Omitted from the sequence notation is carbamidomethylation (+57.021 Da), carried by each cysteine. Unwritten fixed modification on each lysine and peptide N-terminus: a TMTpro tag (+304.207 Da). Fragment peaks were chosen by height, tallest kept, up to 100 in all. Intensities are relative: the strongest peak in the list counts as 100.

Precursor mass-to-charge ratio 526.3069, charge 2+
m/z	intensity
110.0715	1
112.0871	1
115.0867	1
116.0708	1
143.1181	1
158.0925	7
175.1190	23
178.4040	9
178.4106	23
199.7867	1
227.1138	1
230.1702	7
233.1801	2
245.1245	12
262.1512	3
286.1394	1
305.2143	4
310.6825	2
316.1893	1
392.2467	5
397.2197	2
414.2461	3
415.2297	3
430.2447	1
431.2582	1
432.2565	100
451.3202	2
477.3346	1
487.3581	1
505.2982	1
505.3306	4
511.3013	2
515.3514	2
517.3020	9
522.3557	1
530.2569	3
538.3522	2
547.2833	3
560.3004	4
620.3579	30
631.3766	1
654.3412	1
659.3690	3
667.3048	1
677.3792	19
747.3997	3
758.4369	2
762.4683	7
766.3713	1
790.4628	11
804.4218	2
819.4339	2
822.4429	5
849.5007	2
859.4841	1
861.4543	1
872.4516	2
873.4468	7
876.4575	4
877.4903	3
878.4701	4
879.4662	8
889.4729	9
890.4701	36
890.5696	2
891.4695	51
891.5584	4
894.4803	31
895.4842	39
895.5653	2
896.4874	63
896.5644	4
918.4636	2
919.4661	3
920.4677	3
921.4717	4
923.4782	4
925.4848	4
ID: SLDGLSR
Confidence: high, 95%
Modified residues: only the fixed ones | Monoisotopic mass: 1050.5994 Da | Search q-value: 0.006 | Protein: Dual E2 ubiquitin-conjugating enzyme/E3 ubiquitin-protein ligase BIRC6 (BIRC6, Q9NR09) | Protein's organism: Homo sapiens | Measured neutral mass: 1050.599 Da
Fragment matches:
432.2565,y4+
620.3579,b3+
175.1190,y1+
677.3792,b4+
245.1245,y2-NH3+
790.4628,b5+
517.3020,precursor-H2O++
158.0925,y1-NH3+
762.4683,a5+
392.2467,b1+
505.3306,b2+
305.2143,tag ion
547.2833,y5+
414.2461,y4-H2O+
659.3690,b4-H2O+
877.4903,b6+
262.1512,y2+
530.2569,y5-NH3+
415.2297,y4-NH3+
849.5007,a6+
859.4841,b6-H2O+
286.1394,int(LDG)
112.0871,Imm-R-NH3
477.3346,a2+

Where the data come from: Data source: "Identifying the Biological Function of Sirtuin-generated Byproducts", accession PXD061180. The sample derives from Homo sapiens. The proteins were cleaved with trypsin. MS instrument: Orbitrap Fusion Lumos | fragmentation: HCD.